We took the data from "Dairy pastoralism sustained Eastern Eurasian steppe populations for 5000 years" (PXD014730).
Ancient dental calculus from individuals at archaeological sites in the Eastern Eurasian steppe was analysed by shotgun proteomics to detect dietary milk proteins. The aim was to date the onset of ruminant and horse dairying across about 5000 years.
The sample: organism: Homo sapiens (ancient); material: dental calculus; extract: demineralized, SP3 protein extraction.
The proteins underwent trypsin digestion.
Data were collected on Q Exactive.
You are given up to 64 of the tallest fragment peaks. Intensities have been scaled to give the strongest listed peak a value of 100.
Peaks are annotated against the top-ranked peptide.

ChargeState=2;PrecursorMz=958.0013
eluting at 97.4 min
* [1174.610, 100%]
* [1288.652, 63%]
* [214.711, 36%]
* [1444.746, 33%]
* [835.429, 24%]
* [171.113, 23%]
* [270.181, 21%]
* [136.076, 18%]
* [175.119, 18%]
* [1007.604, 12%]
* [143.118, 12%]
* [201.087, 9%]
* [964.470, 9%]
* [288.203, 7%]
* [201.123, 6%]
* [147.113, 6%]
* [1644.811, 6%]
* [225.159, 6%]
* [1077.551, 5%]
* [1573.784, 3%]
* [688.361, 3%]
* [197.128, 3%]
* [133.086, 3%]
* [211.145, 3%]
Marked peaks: 175.12: y1 | 288.20: y2 | 688.36: y6 | 835.43: y7 | 964.47: y8 | 1077.55: y9 | 1174.61: y10 | 1288.65: y11 | 1444.75: y13 | 1573.78: y14 | 1644.81: y15 | 171.11: b2 | 270.18: b3 | 143.12: a2 | 201.09: int(AE) | 211.15: int(PL)
Assignment: GLVAEGVNPLEFAAEQ[+0.9840]LR selected as M+1 (highly likely, 90%)
Modified residues: deamidation on Q16; Molecular formula: C85H136N22O28; Monoisotopic mass: 1912.9894 Da; Matched intensity: 79%; Order taken from the database: G1-L2, G6-V7, A13-Q16